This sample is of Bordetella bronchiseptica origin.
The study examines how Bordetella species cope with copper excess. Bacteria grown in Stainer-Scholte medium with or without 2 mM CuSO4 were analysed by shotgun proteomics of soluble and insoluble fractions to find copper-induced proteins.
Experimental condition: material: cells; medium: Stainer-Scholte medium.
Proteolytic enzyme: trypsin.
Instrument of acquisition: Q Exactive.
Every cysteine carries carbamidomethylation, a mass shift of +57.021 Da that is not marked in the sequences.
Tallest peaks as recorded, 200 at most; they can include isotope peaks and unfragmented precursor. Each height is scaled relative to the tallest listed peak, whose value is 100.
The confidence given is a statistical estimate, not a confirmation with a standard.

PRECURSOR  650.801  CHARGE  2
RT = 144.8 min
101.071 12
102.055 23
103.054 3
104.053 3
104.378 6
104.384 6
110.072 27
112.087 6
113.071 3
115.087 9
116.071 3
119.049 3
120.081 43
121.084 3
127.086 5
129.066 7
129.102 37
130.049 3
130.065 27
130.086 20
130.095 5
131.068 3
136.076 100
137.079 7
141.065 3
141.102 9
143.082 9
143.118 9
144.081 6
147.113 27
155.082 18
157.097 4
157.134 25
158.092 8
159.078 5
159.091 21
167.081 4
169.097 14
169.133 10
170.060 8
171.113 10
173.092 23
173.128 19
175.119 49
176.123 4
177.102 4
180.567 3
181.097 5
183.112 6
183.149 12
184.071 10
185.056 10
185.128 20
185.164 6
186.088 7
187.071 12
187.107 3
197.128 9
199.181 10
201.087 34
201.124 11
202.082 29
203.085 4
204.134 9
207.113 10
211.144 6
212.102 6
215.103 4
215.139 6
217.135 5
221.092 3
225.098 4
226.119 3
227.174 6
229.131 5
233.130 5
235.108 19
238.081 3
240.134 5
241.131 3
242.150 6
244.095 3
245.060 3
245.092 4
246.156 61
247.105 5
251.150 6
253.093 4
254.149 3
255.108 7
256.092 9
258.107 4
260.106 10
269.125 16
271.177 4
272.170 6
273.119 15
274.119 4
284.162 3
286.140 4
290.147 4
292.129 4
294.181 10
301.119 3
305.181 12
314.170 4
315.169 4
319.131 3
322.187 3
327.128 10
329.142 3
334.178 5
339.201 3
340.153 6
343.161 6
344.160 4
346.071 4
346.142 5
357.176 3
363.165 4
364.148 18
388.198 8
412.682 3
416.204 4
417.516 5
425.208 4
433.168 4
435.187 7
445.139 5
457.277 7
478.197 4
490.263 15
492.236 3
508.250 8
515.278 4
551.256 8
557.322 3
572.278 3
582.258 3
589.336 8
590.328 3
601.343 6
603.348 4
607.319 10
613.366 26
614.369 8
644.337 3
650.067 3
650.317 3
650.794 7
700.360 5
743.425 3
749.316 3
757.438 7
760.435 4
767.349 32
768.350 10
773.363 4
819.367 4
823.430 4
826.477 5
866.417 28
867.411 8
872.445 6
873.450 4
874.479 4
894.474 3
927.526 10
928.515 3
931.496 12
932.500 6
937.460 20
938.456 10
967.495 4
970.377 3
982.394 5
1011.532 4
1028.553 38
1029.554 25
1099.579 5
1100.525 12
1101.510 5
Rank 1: AEYAVCVFDAR
Chance of being right: 99%
Not ruled out: nothing close
Mods: only the fixed ones
Formula: C57H85N15O18S
Cleavages seen: 8 of 10
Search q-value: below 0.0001
Protein match: DNA polymerase I (polA, A0ABR4REW5)
Protein's organism: Bordetella bronchiseptica
Stretches of unproven order: A1-E2, F8-D9
Annotation:
y1 175.119
y2 246.156
y4 508.250
y5 607.319
y6 767.349
y7 866.417
y8 937.460
y9 1100.525
b2 201.087
b3 364.148
b4 435.187
y1-17 158.092
y2-17 229.131
b3-18 346.142
a2 173.092
internal-YAV 334.178
immonium E 102.055
immonium R-17 112.087
immonium F 120.081
immonium Y 136.076
immonium F M+1 121.084
immonium Y M+1 137.079
y1 M+1 176.123
y6 M+1 768.350
y8 M+1 938.456
Looks chimeric with: NSAPGNFPLIDR (2+), giving b2 202.082, b3 273.119, y2 290.147, y5 613.366, y6 760.435, y7 874.479, y8 931.496, b10 1011.532, y9 1028.553